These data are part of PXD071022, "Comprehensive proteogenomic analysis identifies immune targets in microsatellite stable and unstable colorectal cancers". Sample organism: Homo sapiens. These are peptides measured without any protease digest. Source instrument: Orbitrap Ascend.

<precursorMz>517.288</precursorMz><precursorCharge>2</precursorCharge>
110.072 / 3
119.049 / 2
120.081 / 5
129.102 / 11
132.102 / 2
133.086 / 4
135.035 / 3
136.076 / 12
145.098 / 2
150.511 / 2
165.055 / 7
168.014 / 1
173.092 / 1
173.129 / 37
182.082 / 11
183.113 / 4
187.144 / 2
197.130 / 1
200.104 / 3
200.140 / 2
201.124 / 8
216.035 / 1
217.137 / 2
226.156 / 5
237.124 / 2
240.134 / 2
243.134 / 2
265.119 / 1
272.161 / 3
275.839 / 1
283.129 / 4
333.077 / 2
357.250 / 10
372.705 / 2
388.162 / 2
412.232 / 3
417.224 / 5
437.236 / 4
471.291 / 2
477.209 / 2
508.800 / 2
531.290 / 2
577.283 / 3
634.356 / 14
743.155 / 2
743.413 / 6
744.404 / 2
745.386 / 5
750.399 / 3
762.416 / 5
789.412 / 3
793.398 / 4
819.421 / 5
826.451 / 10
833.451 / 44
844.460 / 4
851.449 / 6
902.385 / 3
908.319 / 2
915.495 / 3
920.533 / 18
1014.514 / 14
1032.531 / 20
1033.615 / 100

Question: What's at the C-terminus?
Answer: Leucine or isoleucine, symbol L/I.

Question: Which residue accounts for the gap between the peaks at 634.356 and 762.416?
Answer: With a residue mass of 128.059, glutamine (Q) matches the gap of 128.060.

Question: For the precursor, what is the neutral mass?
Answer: M = (m/z − 1.00728) × 2 = 1032.561 Da.

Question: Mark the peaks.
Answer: 132.10 y1 | 136.08 imm(Y) | 173.13 a2 | 183.11 b2-H2O | 201.12 b2 | 272.16 b3 | 357.25 y3 | 471.29 y4 | 477.21 int(AQYN) | 634.36 y5 | 745.39 y6-NH3 | 762.42 y6 | 833.45 y7

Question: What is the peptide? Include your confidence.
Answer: SLAQYNPKL
Match confidence: high